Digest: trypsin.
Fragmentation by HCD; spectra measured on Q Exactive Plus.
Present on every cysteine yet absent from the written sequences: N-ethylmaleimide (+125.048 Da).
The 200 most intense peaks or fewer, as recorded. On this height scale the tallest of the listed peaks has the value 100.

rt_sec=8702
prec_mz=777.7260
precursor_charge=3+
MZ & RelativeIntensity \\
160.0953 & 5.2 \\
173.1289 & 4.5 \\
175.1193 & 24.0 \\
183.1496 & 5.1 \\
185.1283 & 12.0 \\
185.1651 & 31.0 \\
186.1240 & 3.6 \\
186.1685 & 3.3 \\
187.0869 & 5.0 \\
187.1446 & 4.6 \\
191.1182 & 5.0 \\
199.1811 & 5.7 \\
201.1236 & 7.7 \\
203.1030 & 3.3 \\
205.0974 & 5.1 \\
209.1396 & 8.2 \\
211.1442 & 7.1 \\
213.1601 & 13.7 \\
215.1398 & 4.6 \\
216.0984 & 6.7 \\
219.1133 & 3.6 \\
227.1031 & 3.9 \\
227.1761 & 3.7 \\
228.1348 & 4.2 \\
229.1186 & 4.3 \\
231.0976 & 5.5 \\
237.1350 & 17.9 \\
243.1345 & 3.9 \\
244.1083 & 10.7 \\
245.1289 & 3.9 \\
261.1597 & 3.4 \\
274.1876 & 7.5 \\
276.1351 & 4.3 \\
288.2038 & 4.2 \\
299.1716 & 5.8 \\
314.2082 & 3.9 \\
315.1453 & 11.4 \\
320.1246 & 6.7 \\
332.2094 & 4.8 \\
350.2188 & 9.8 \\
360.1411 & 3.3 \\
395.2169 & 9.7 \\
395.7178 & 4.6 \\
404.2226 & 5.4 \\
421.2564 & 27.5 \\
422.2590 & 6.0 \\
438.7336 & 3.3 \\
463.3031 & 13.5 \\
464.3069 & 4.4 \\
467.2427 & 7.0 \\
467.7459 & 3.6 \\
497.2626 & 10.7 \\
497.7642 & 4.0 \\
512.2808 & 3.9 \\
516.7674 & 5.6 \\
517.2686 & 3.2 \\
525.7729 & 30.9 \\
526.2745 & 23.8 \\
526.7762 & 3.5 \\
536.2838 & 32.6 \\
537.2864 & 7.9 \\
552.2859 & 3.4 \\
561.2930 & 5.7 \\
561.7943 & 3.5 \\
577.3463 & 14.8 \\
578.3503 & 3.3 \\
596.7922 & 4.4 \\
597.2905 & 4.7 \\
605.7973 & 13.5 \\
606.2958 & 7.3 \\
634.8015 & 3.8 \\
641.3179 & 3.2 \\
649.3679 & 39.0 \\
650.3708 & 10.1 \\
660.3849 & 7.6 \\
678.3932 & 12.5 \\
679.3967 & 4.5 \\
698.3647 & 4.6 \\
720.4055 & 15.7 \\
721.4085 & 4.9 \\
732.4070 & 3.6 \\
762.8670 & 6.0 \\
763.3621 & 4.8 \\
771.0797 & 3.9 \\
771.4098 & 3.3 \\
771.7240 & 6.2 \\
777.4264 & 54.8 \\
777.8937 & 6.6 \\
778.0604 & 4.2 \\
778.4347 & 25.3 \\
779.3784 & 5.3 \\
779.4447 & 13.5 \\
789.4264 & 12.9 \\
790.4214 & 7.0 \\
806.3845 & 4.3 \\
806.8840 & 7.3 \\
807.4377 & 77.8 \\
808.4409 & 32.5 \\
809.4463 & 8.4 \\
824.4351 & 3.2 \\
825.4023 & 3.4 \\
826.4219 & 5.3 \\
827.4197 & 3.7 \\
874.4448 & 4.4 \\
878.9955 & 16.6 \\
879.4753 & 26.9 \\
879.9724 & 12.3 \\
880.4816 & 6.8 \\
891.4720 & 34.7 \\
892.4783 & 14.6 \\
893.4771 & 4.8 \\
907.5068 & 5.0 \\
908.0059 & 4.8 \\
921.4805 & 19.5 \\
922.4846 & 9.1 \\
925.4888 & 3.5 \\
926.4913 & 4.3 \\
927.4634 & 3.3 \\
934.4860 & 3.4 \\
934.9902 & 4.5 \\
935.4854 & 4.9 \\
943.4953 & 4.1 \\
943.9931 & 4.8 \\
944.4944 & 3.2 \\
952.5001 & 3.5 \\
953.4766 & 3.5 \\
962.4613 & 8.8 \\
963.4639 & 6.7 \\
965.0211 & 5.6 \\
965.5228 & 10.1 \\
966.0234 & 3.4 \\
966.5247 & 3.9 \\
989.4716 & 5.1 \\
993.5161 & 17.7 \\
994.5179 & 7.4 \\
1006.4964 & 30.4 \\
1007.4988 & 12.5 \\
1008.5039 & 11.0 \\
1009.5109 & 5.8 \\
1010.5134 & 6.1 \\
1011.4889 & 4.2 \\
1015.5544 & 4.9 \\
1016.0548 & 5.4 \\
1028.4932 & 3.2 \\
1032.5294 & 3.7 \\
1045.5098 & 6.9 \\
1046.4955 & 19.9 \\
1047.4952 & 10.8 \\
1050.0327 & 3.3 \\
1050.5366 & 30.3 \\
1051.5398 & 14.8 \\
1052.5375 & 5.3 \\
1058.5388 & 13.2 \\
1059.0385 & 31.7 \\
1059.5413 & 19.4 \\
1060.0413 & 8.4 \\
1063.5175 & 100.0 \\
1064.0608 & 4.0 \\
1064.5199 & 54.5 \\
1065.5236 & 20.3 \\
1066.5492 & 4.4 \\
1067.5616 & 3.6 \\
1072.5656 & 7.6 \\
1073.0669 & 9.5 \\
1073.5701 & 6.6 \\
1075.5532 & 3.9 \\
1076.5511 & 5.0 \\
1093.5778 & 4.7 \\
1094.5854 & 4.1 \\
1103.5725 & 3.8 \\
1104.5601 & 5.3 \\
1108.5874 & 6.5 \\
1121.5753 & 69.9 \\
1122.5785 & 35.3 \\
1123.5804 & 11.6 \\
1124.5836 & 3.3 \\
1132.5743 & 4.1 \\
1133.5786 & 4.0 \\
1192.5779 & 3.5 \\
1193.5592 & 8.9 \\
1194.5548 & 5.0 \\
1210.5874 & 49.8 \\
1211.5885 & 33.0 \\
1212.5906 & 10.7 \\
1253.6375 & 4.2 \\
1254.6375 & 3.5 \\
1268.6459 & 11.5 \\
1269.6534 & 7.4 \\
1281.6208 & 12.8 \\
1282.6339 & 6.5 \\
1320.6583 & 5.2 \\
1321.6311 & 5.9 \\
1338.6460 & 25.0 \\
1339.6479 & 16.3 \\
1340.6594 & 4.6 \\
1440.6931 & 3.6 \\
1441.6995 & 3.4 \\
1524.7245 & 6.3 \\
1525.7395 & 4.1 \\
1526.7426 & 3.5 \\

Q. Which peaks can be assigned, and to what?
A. y1 +R (175.1193) | y2 +V (274.1876) | y3 +F (421.2564) | y4 +D (536.2838) | y5 +L (649.3679) | y6 +A (720.4055) | y8 +NG (891.4720) | y9 +D (1006.4964) | y10 +G (1063.5175) | y11 +F (1210.5874) | y11^2+ (605.7973) | y12 +A (1281.6208) | y12^2+ (641.3179) | y13 +G (1338.6460) | y14 +W (1524.7245) | y14^2+ (762.8670) | b2 +HV (237.1350) | b3 +L (350.2188) | b4 +I (463.3031) | b5 +N (577.3463) | b6 +T (678.3932) | b7 +E (807.4377) | b7^2+ (404.2226) | b8 +W (993.5161) | b8^2+ (497.2626) | b9 +G (1050.5366) | b9^2+ (525.7729) | b10 +A (1121.5753) | b10^2+ (561.2930) | b11 +F (1268.6459) | b13 +GD (1440.6931) | b15^2+ +NG (806.3845) | y8-NH3 (874.4448) | y9-NH3 (989.4716) | y10-H2O (1045.5098) | y10-NH3 (1046.4955) | y11-H2O (1192.5779) | y11-NH3 (1193.5592) | y11-H2O^2+ (596.7922) | y13-NH3 (1321.6311) | b3-H2O (332.2094) | b6-H2O (660.3849) | b7-H2O (789.4264) | b7-H2O^2+ (395.2169) | b9-H2O (1032.5294) | b9-H2O^2+ (516.7674) | b10-H2O (1103.5725) | b10-H2O^2+ (552.2859) | a2 (209.1396) | a7 (779.4447) | a8 (965.5228) | a10 (1093.5778) | p-H2O^3+ (771.7240) | int. AL (185.1283) | int. VL-CO (185.1651) | int. AF-CO (191.1182) | int. LI-CO (199.1811) | int. LD-CO (201.1236) | int. TE-CO (203.1030) | int. FG (205.0974) | int. VL (213.1601) | int. NT (216.0984) | int. AF (219.1133) | int. LI (227.1761) | int. IN (228.1348) | int. LD (229.1186) | int. TE (231.0976) | int. WG (244.1083) | int. GAF (276.1351) | int. WGA (315.1453) | int. FGD (320.1246) | int. VL-CO isotope (186.1685) | b7-H2O^2+ isotope (395.7178) | y3 isotope (422.2590) | b4 isotope (464.3069) | b8^2+ isotope (497.7642) | b9-H2O^2+ isotope (517.2686) | b9^2+ isotope (526.2745) | b9^2+ 2nd isotope (526.7762) | y4 isotope (537.2864) | b10^2+ isotope (561.7943) | b5 isotope (578.3503) | y11-H2O^2+ isotope (597.2905) | y11^2+ isotope (606.2958) | y5 isotope (650.3708) | b6 isotope (679.3967) | y6 isotope (721.4085) | y14^2+ isotope (763.3621) | b15^2+ isotope (806.8840) | b7 isotope (808.4409) | b7 2nd isotope (809.4463) | y8 isotope (892.4783) | y8 2nd isotope (893.4771) | a8 isotope (966.5247) | b8 isotope (994.5179) | y9 isotope (1007.4988) | y9 2nd isotope (1008.5039) | y9 3rd isotope (1009.5109) | y10-NH3 isotope (1047.4952) | b9 isotope (1051.5398) | b9 2nd isotope (1052.5375) | y10 isotope (1064.5199) | y10 2nd isotope (1065.5236) | a10 isotope (1094.5854) | b10 isotope (1122.5785) | b10 2nd isotope (1123.5804) | b10 3rd isotope (1124.5836) | y11-NH3 isotope (1194.5548) | y11 isotope (1211.5885) | y11 2nd isotope (1212.5906) | b11 isotope (1269.6534) | y12 isotope (1282.6339) | y13 isotope (1339.6479) | y13 2nd isotope (1340.6594) | b13 isotope (1441.6995) | y14 isotope (1525.7395) | y14 2nd isotope (1526.7426)

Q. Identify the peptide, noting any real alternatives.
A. HVLINTEWGAFGDNGALDFVR 0.99

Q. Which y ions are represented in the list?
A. y1, y2, y3, y4, y5, y6, y8, y9, y10, y11, y12, y13 and y14.